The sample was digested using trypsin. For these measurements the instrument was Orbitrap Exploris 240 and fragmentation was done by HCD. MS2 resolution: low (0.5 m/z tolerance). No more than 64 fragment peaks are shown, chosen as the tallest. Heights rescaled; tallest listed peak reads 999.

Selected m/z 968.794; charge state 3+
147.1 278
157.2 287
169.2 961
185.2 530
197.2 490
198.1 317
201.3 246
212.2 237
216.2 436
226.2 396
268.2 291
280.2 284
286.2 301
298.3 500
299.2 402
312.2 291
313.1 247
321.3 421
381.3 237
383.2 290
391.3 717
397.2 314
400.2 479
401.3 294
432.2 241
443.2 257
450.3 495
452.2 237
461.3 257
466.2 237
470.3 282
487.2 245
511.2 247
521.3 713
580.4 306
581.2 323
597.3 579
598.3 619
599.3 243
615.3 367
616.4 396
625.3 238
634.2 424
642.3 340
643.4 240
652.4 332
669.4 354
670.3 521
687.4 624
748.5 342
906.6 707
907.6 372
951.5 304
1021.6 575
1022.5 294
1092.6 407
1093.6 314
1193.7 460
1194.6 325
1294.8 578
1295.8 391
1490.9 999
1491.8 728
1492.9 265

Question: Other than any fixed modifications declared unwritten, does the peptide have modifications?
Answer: No reportable modification.

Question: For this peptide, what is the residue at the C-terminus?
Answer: K, lysine.

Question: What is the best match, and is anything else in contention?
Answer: SPTNSEAPSTNNTLPVTTADGTNIAESSK (99%)

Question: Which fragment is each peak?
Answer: y15 = 1490.9 | y15 iso1 = 1491.8 | y5 = 521.3 | y9 = 906.6 | b7 = 687.4 | b6-H2O = 598.3 | y13 = 1294.8 | y10 = 1021.6 | b2 = 185.2 | b7-NH3 = 670.3 | y4 = 450.3 | b4 = 400.2 | y12 = 1193.7 | y3 = 321.3 | y11 = 1092.6 | b6 = 616.4 | y13 iso1 = 1295.8 | y9 iso1 = 907.6 | b7-H2O = 669.4 | y7 = 748.5 | y12 iso1 = 1194.6 | y11 iso1 = 1093.6 | b3 = 286.2 | y10 iso1 = 1022.5 | b3-H2O = 268.2 | b4-NH3 = 383.2 | a2 = 157.2 | b5-NH3 = 470.3 | y1 = 147.1 | y10^2 = 511.2 | b5 = 487.2 | b6-H2O iso1 = 599.3 | y4-H2O = 432.2

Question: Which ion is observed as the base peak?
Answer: m/z 1490.9: y15, the last 15 residues (PVTTADGTNIAESSK), charge 1+.

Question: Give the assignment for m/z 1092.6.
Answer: The peak at m/z 1092.6 belongs to y11, i.e. the last 11 residues (ADGTNIAESSK), charge 1+.

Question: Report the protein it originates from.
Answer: Uncharacterized protein DDB_G0283697 isoform X1 (LOC725524, A0A7M7L7Z4), residues 722 to 750.

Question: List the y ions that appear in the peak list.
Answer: y1, y3, y4, y5, y7, y9, y10, y11, y12, y13 and y15.